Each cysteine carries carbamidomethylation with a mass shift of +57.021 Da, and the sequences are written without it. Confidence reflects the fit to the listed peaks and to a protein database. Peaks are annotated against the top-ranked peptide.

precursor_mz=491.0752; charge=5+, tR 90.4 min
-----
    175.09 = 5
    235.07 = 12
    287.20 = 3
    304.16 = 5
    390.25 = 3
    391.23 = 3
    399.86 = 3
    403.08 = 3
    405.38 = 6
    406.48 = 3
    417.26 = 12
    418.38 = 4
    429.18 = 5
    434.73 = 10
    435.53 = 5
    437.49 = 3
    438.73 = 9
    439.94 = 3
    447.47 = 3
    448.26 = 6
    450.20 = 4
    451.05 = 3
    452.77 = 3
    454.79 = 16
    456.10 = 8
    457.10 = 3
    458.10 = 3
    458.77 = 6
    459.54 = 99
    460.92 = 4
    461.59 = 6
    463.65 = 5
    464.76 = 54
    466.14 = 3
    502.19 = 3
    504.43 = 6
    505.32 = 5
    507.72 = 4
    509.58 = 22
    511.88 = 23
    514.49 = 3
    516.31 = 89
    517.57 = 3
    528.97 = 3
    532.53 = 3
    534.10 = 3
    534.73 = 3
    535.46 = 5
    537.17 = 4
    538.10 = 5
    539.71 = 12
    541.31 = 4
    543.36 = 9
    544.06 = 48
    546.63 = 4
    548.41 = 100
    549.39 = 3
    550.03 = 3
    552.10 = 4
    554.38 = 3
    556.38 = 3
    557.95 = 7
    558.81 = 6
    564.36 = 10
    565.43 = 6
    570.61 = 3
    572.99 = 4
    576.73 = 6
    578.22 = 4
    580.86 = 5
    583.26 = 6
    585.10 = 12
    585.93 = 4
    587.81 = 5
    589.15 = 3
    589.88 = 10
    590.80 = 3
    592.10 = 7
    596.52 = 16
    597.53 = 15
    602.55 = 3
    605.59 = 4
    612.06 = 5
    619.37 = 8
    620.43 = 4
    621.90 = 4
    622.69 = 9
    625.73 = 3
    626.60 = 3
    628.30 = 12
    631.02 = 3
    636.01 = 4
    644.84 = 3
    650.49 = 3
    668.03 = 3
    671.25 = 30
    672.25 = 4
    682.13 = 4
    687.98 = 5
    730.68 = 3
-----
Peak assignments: 304.16 is y_2, 417.26 is y_3, 564.36 is y_4, 539.71 is y_12 3+, 619.37 is b_5, 516.31 is b_12 3+, 544.06 is b_9-H2O 2+, 235.07 is a_2, 596.52 is y_9 2+ or b_14 3+, 418.38 is y_3 isotope, 620.43 is b_5 isotope
Best candidate: DFKLDSERIRRELKTFLER
Posterior probability: 99%
Modified residues: none
Molecular formula: C108H179N33O32
Theoretical neutral mass: 2450.3394 Da
Precursor mass error: +0.1 ppm
Intensity explained: 23%
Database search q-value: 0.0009
Protein match: Sulfite reductase [NADPH] subunit beta (sir1, Q1K9C2)
Protein positions: 660-678
Organism: Schizosaccharomyces pombe
Stretches of unproven order: D1-D5, S6-E7, R8-E12, L13-T15, E18-R19

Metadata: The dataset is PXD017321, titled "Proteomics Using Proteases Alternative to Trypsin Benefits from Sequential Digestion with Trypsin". This one is from Schizosaccharomyces pombe OY26. Data were collected with CID fragmentation on LTQ Orbitrap Elite. Low-resolution MS/MS; allow 0.5 m/z on fragment masses.